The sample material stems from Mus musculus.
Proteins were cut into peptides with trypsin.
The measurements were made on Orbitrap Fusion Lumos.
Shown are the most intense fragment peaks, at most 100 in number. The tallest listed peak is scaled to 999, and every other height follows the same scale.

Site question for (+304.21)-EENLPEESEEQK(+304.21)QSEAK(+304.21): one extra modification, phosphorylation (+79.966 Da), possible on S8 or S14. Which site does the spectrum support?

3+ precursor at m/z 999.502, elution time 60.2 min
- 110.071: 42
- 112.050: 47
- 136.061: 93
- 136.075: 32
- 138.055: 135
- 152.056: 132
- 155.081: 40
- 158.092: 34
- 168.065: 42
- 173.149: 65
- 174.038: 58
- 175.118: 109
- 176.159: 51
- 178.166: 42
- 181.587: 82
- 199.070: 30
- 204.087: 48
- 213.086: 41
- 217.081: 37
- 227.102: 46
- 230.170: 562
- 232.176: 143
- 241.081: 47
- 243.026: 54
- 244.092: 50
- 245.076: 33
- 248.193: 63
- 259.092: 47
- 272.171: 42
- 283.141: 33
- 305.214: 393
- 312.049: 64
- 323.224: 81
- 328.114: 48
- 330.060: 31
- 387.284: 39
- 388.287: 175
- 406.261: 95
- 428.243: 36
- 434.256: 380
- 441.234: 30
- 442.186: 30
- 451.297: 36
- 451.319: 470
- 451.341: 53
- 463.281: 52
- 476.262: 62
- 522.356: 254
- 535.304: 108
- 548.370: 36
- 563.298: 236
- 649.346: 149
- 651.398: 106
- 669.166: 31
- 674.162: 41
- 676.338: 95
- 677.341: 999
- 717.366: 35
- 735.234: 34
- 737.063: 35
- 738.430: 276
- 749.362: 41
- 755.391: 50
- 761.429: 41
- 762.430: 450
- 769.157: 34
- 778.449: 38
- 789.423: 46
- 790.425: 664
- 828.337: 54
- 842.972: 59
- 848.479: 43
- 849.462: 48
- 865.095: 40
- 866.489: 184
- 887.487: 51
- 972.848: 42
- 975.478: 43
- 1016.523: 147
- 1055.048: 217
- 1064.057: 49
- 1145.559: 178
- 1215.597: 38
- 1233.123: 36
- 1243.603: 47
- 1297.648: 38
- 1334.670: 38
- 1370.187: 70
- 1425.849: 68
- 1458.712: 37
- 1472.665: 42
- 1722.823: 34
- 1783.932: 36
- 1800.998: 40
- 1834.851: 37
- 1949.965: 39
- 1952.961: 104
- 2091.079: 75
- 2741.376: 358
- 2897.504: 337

The peptide is (+304.21)-EENLPEES(+79.97)EEQK(+304.21)QSEAK(+304.21); the site is S8. A fit to y4+ at 738.430, y9++ at 842.972 and y5+ at 866.489 is obtained with S8 and not with S14.

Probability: 99%
Assignments:
| m/z | ion |
|---|---|
| 199.070 | int(SE-H2O) |
| 217.081 | int(SE) |
| 227.102 | int(PE) |
| 241.081 | int(EE-H2O) |
| 244.092 | int(EN) |
| 259.092 | int(EE) |
| 305.214 | tag ion |
| 406.261 | a1+ |
| 434.256 | b1+ |
| 451.319 | y1+ |
| 522.356 | y2+ |
| 535.304 | a2+ |
| 563.298 | b2+ |
| 649.346 | a3+ |
| 651.398 | y3+ |
| 677.341 | b3+ |
| 738.430 | y4+ |
| 762.430 | a4+ |
| 778.449 | y8++ |
| 790.425 | b4+ |
| 842.972 | y9++ |
| 848.479 | y5-H2O+ |
| 849.462 | y5-NH3+ |
| 866.489 | y5+ |
| 1016.523 | b6+ |
| 1055.048 | y13-H3PO4++ |
| 1145.559 | b7+ |
| 1233.123 | y16-H3PO4++ |
| 1472.665 | b10-H3PO4+ |